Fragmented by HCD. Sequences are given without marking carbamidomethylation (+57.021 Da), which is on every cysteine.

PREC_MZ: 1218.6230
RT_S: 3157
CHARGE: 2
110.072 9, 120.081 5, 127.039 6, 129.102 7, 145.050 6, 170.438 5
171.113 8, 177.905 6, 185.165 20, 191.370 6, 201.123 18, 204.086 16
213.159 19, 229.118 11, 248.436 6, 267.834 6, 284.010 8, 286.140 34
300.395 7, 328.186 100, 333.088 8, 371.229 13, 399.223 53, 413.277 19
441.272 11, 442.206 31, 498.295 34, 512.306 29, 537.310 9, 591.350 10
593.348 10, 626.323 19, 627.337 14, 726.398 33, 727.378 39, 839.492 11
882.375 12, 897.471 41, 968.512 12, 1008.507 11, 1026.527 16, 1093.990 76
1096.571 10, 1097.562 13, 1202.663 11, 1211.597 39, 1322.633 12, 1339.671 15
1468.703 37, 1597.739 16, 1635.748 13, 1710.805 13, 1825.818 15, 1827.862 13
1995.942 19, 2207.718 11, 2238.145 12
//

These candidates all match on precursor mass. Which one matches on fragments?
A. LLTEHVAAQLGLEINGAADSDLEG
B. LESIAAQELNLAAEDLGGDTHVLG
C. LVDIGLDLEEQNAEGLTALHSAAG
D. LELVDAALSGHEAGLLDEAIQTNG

Select C (LVDIGLDLEEQNAEGLTALHSAAG).

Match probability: 99%
Identified fragments: 328.186 = b3, 399.223 = internal DIGL, 897.471 = y10, 727.378 = y8, 1211.597 = y13, 1468.703 = y15, 498.295 = b5, 286.140 = internal DIG, 726.398 = b7, 442.206 = y5, 185.165 = a2, 1995.942 = y20, 626.323 = y7, 213.159 = b2, 413.277 = a4, 201.123 = internal DI-CO, 1597.739 = y16, 1026.527 = y11, 1339.671 = b12, 1097.562 = b10, 1710.805 = y17, 968.512 = b9, 1322.633 = b12-NH3, 441.272 = b4, 839.492 = b8, 1008.507 = y11-H2O, 229.118 = internal DI, 110.072 = imm H, 171.113 = internal IG